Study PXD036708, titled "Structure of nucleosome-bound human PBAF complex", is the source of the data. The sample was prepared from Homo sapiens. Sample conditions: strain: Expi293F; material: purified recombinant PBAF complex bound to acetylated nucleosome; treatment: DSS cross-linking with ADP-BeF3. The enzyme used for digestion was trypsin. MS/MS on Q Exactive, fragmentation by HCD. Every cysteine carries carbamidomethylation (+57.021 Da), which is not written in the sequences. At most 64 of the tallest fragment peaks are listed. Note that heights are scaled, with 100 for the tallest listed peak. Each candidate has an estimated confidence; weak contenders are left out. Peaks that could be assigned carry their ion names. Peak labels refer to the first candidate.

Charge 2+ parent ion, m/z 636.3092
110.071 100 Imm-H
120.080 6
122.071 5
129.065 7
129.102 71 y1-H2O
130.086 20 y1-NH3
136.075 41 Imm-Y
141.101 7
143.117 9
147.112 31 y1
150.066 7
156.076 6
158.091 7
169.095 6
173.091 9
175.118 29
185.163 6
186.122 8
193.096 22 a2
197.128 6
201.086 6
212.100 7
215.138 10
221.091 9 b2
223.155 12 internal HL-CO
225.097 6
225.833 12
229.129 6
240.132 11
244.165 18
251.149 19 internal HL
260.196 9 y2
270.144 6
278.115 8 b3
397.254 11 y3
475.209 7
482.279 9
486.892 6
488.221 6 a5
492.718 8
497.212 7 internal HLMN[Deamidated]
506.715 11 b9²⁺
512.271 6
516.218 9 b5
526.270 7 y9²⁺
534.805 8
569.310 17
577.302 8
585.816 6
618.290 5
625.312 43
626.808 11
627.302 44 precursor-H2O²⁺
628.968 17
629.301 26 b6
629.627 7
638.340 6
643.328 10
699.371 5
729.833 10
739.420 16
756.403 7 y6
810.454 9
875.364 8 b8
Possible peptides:
  GYGTHLMN[Deamidated]HLK: very high
Precursor mass error: -7.1 ppm
Backbone bonds with an ion: 7 of 10
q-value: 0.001
Neutral mass: 1270.604 Da